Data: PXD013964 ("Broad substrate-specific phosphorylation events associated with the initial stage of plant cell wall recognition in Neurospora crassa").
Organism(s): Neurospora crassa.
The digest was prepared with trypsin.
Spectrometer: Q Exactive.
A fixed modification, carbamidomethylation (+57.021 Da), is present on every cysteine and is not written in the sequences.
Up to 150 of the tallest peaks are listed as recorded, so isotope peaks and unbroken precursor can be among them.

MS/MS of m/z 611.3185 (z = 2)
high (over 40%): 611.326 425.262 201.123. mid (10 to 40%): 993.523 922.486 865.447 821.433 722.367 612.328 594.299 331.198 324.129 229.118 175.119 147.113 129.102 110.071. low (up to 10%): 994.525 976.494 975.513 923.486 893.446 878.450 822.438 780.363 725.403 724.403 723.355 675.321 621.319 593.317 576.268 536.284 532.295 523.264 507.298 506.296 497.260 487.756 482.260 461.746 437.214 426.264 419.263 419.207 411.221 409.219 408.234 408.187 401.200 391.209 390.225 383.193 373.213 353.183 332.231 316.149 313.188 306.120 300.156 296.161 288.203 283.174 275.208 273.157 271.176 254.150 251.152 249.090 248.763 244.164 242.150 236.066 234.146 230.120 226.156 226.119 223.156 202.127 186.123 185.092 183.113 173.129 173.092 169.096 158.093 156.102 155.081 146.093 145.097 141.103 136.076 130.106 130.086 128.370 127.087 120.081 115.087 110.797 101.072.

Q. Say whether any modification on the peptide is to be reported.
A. No, none.

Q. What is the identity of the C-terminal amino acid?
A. Lysine, symbol K.

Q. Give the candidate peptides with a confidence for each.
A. DIATVTDSSGKK
Conf.: very strong, 99%

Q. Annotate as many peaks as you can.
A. 147.113 is y1 | 275.208 is y2 | 332.231 is y3 | 419.263 is y4 | 506.296 is y5 | 621.319 is y6 | 722.367 is y7 | 821.433 is y8 | 411.221 is y8++ | 922.486 is y9 | 461.746 is y9++ | 993.523 is y10 | 497.260 is y10++ | 229.118 is b2 | 300.156 is b3 | 401.200 is b4 | 129.102 is y1-H2O | 130.086 is y1-NH3 | 975.513 is y10-H2O | 976.494 is y10-NH3 | 383.193 is b4-H2O | 482.260 is b5-H2O | 201.123 is a2 | 145.097 is internal-AT-CO | 155.081 is internal-AT-H2O | 173.092 is internal-AT | 186.123 is internal-GK | 273.157 is internal-SGK | 316.149 is internal-VTD | 130.106 is y1-H2O isotope | 202.127 is a2 isotope | 230.120 is b2 isotope | 507.298 is y5 isotope | 822.438 is y8 isotope | 923.486 is y9 isotope | 994.525 is y10 isotope